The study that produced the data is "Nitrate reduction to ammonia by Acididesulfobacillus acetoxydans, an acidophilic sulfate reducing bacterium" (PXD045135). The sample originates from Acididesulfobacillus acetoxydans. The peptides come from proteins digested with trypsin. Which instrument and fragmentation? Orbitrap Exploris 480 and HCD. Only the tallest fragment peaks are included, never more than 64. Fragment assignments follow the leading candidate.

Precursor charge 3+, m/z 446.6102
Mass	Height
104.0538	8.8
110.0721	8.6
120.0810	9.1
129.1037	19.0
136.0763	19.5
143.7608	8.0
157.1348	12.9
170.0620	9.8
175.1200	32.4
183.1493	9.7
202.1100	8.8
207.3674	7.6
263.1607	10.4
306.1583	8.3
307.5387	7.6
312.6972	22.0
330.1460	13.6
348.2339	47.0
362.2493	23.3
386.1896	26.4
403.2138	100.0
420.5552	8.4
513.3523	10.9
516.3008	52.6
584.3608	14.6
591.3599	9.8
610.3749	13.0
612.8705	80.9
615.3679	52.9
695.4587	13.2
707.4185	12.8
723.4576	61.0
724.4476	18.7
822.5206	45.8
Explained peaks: 175.12 y1 +R | 306.16 y2 +M | 403.21 y3 +P | 202.11 y3²⁺ | 516.30 y4 +L | 615.37 y5 +V | 584.36 y10²⁺ | 612.87 y11²⁺ +G | 312.70 b6²⁺ | 723.46 b7 +V | 822.52 b8 +V | 386.19 y3-NH3 | 695.46 a7 | 104.05 imm. M
Match: IGTRVPVVLPMR, probability 99%
Monoisotopic mass: 1336.8013 Da
Bonds covered: 8 of 11
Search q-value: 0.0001
Protein: L-lysine 2,3-aminomutase (DEACI_2443, A0A8S0WP87)
Order taken from the database: T3-P6